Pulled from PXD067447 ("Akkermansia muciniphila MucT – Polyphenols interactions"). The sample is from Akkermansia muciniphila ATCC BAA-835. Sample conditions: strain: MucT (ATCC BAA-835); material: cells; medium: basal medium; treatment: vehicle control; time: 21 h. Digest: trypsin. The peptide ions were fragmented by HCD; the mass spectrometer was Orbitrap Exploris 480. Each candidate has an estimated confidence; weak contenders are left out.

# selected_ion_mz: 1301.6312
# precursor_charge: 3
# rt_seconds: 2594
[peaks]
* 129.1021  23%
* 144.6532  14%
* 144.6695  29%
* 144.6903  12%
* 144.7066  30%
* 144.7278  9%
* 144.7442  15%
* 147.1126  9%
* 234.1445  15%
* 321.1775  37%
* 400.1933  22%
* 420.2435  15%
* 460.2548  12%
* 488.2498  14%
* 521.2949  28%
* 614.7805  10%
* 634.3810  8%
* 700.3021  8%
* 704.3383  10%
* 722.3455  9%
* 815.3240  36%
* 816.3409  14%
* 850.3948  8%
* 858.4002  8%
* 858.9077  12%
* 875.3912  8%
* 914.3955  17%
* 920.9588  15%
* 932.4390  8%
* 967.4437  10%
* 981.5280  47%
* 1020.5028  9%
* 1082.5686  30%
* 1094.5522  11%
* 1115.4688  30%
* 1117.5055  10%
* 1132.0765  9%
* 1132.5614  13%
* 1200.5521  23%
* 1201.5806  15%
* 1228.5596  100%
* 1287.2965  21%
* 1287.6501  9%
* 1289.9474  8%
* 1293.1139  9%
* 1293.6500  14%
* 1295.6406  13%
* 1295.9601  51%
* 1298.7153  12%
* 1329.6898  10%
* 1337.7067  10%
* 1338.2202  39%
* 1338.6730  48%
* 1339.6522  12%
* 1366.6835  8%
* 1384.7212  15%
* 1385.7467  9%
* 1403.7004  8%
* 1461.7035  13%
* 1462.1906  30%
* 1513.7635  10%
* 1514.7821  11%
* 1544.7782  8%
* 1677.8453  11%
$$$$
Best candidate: RQDNGEDVSNIPFSGVFSIYYESSKTPSYITVSSK via the M+1 peak
Chance of being right: 0.80
Observed mass: 3901.872 Da (M+1 peak)
Assignments: y1 147.1126 | y2 234.1445 | y3 321.1775 | y4 420.2435 | y5 521.2949 | y6 634.3810 | y9 981.5280 | y10 1082.5686 | y13 1384.7212 | y14 1513.7635 | y18^2+ 1020.5028 | b3 400.1933 | b6 700.3021 | b7 815.3240 | b8 914.3955 | b10 1115.4688 | b11 1228.5596 | b11^2+ 614.7805 | b16^2+ 858.4002 | y1-18 129.1021 | a11 1200.5521 | prec-17^3+ 1295.6406 | internal PFSGV 488.2498 | b16^2+ isotope 858.9077